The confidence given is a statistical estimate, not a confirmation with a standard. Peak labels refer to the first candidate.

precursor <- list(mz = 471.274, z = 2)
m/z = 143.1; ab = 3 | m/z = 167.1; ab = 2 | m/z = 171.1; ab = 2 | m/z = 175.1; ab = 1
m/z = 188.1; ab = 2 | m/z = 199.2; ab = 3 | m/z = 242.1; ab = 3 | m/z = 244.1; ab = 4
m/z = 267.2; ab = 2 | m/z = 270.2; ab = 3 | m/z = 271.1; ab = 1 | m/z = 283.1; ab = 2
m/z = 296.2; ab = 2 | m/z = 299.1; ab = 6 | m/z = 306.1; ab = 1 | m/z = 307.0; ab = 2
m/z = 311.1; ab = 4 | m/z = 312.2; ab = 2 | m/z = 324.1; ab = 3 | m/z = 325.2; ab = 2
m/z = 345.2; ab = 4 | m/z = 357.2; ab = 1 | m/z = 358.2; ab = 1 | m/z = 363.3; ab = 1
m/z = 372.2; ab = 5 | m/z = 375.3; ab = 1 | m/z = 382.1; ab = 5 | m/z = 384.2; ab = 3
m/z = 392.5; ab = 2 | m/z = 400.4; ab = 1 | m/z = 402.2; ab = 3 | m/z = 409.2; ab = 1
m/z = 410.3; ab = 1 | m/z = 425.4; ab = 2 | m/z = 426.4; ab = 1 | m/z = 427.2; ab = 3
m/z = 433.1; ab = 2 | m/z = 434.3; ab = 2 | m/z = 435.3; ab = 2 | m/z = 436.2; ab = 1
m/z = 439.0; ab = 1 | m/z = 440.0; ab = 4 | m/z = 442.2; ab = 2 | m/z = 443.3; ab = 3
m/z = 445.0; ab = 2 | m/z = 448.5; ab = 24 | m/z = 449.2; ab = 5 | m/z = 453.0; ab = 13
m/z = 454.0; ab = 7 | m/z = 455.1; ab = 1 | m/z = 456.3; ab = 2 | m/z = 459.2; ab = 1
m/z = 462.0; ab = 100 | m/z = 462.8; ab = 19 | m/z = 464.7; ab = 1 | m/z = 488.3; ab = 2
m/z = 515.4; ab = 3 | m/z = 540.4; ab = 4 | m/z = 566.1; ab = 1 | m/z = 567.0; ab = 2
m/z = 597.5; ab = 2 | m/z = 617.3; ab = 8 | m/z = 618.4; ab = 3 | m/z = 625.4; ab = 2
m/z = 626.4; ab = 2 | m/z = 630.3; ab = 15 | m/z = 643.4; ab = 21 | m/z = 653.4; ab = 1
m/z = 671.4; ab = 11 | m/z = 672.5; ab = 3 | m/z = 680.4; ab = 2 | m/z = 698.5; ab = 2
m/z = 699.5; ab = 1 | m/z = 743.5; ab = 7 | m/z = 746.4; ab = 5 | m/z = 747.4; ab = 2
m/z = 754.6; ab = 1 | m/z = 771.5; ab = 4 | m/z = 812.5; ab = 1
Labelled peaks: a1 = 143.1, b1 = 171.1, y2 = 244.1, b2 = 299.1, y3 = 345.2, y4-18 = 384.2, y4 = 402.2, b3 = 427.2, precursor-18(2+) = 462.0, y5 = 515.4, b4 = 540.4, y6-18 = 625.4, y6 = 643.4, b6-18 = 680.4, b6 = 698.5, b6 13C = 699.5, y7 = 771.5
Candidate peptides:
1. (+57.02)-IQQIGTPK - 0.90
Mods: carbamidomethylation on the N-terminus
Elemental formula: C41H72N12O13
Calculated monoisotopic mass: 940.5342 Da
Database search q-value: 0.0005
Precursor neutral mass: 940.533 Da
Residues whose order the peaks leave open: P7-K8

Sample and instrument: The sample under study is from Bacillus subtilis subsp. subtilis str. 168. The sample: strain: 168 trp+; material: cells; extract: trypsin digest; method: LTQ Orbitrap Elite, CID. Protease for the digest: trypsin. Method used for fragmentation: CID. Low-resolution MS/MS; allow 0.5 m/z on fragment masses.